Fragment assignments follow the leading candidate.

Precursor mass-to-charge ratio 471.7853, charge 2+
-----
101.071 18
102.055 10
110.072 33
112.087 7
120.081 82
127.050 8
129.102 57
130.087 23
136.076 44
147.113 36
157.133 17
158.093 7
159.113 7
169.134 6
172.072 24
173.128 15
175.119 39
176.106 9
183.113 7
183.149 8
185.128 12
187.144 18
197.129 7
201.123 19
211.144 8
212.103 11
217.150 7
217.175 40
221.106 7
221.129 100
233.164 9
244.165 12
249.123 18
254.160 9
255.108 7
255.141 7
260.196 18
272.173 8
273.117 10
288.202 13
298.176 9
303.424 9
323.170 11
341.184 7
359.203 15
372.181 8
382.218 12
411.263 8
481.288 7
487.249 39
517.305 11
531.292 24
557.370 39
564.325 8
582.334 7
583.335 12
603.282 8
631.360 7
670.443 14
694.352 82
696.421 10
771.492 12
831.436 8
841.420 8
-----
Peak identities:
mz,ion
129.102,y1-H2O
557.370,y5
147.113,y1
172.072,b2
130.087,y1-NH3
260.196,y2
670.443,y6
771.492,y7
273.117,b3
255.108,b3-H2O
Top candidate: GNTISPIIK [very high]
Mods: none | Molecular formula: C42H75N11O13 | Calculated mass: 941.5546 Da | Precursor error: +1.6 ppm | Matched intensity: 21% | From protein: Amidophosphoribosyltransferase (PPAT, Q06203) | Location: 395-403 | Protein's organism: Homo sapiens | Observed mass: 941.556 Da
Likely co-fragmented peptide: RPQVTLLDPNEK/3 at m/z 470.60, with b2 254.160, b3 382.218, b4 481.288, y4 487.249, b5 582.334

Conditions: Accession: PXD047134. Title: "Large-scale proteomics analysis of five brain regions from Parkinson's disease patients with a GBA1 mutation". Organism(s): Homo sapiens. Tissue lysed in 5% SDS, S-Trap digestion with trypsin, nanoUPLC C18 (T3 HSS) 150 min gradient, Q Exactive HFX, data-dependent acquisition Top20. Sample conditions: material: brain tissue; clinical group: idiopathic Parkinson's disease. Proteolytic enzyme: trypsin. Fragmentation used: HCD.